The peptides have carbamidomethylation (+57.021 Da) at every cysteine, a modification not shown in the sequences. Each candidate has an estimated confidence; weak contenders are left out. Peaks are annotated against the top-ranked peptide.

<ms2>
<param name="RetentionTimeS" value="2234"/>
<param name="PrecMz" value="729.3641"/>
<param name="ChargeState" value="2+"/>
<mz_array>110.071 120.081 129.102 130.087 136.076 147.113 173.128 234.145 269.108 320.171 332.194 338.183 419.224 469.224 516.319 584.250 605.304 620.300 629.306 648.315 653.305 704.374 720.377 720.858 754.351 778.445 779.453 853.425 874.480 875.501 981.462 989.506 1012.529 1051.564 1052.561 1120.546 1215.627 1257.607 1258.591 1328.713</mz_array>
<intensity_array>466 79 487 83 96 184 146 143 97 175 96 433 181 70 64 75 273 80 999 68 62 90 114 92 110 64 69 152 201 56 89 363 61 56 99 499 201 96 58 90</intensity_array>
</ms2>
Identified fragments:
- 147.113: y1
- 234.145: y2
- 419.224: y4
- 605.304: y5
- 704.374: y6
- 874.480: y8
- 989.506: y9
- 1120.546: y10
- 1257.607: y11
- 629.306: y11++
- 338.183: b3
- 469.224: b4
- 584.250: b5
- 754.351: b7
- 853.425: b8
- 129.102: y1-H2O
- 130.087: y1-NH3
- 620.300: y11-H2O++
- 320.171: b3-H2O
- 173.128: a2
- 720.858: prec-NH3++
- 269.108: int. HM
- 110.071: imm(H)
Peptide: SIHMDGLVWGQSK (firm, 99%)
Modified residues: none
Elemental formula: C64H100N18O19S
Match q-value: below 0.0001
Source protein: Elongation factor 1-beta (eef1b2, A0A2U9AV55)
Protein positions: 163-175
Taxon: Scophthalmus maximus
Neutral mass: 1456.714 Da
Order not fixed by the main ion series: S1-I2, G6-L7, G10-Q11
Probably mixed in: KLYCIYVAIGQK/2 at m/z 728.41, with y3 332.194, y5 516.319, y7 778.445, y9 1051.564

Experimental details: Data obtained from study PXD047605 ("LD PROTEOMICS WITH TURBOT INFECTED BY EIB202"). The biological material was derived from Scophthalmus maximus. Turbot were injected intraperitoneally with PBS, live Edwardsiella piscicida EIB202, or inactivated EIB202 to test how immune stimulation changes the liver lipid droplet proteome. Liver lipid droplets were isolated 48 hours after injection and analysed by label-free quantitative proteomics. Conditions of this sample: material: liver lipid droplets; time: 48 hours post-injection; treatment: PBS injection (control). Protein digestion was performed with trypsin. Acquisition: HCD on Q Exactive HF.